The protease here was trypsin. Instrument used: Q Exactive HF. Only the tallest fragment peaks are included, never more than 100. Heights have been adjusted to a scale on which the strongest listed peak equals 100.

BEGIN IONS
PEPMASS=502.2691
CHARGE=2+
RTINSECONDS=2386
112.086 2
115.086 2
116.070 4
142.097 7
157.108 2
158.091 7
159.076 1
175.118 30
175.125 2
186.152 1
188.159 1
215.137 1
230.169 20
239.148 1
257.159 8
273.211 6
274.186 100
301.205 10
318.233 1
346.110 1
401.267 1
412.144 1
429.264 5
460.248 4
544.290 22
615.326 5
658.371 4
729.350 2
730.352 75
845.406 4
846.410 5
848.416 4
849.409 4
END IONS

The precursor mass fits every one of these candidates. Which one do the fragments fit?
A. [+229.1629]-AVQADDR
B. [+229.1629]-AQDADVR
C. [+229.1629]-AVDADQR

[+229.1629]-AQDADVR, choice B. How many b and y ions match? 2 for A, 8 for B and 2 for C.

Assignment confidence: 0.99
Assigned peaks: 175.118 y1+; 274.186 y2+; 460.248 y4+; 301.205 b1+; 429.264 b2+; 544.290 b3+; 615.326 b4+; 730.352 b5+; 157.108 y1-H2O+; 158.091 y1-NH3+; 257.159 y2-NH3+; 273.211 a1+; 401.267 a2+; 112.086 imm R-NH3; 230.169 whole tag